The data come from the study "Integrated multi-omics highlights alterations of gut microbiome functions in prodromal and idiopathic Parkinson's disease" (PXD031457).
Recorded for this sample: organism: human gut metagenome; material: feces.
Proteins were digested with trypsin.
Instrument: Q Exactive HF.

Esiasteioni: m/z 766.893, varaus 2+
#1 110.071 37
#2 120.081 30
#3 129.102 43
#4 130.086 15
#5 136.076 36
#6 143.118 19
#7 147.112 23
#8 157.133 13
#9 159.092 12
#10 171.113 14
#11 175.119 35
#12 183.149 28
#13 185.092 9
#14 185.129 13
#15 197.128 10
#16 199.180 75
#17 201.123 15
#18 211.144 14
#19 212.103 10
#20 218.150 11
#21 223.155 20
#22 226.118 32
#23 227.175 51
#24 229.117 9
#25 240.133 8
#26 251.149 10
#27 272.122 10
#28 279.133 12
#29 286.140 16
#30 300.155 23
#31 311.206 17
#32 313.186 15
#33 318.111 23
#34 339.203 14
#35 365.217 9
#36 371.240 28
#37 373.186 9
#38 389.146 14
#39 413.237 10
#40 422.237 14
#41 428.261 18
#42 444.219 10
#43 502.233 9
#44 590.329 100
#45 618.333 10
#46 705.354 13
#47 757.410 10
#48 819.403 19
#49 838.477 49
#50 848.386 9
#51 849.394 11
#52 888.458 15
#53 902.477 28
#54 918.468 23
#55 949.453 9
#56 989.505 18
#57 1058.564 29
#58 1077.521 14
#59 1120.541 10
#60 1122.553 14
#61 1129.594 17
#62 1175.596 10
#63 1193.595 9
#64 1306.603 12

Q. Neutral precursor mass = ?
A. Result 1531.771 Da; calc: (m/z − 1.00728) × 2.

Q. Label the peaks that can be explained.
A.
y6	590.329
a2	199.180
b2	227.175
y1-18	129.102
int. PAG	226.118
immonium F	120.081
y9	918.468
y1	147.112
int. LAD	300.155
int. ADM	318.111
y8	819.403
y10	989.505
y2-17	201.123
y1-17	130.086
y4	422.237
int. ADMA	389.146
y7	705.354
y13	1306.603
y2	218.150
int. PAGFA	444.219
y11	1120.541
b4	413.237
y3	365.217
int. PAGF	373.186

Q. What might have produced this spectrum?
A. ILADMAVNDPAGFAK
Posterior probability: 0.99

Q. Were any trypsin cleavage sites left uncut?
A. Zero missed sites.